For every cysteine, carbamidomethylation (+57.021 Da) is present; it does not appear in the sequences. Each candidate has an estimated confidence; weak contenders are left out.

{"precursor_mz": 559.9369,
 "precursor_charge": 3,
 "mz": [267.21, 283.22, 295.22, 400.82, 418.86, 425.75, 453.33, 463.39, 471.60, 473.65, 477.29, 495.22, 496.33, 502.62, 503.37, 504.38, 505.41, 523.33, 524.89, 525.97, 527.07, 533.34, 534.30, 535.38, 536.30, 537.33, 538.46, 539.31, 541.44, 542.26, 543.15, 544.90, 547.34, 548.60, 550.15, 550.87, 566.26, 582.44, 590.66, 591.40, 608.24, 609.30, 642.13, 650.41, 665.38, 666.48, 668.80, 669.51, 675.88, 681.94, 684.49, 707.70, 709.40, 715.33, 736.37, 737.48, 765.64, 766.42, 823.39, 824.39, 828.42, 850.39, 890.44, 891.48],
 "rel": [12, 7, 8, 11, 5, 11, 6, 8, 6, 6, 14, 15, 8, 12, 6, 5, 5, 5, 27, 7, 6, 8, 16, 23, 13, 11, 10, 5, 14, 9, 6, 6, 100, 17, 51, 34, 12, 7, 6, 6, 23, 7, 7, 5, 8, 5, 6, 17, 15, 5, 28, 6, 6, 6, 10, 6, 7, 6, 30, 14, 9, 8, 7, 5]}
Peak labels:
m/z 477.29: y5
m/z 608.24: y6
m/z 736.37: y7
m/z 850.39: y8
m/z 425.75: y8^2+
m/z 684.49: y12^2+
m/z 715.33: b5
m/z 828.42: b6
m/z 550.15: b4-H2O
m/z 283.22: a2
m/z 609.30: y6 M+1
m/z 737.48: y7 M+1
Best match: FYKEFINQMDGTGK
Assignment confidence: 0.99
Precursor mass error: +1.2 ppm | Share of listed intensity explained: 23% | Stretches of unproven order: F1-Y2, K3-F5, D10-K14

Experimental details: Species: Magallana gigas. Recorded for this sample: material: gill mitochondria; extract: phosphoprotein-enriched mitochondrial proteins. The digesting enzyme was trypsin. Fragments were measured at unit resolution, so match them within 0.5 m/z.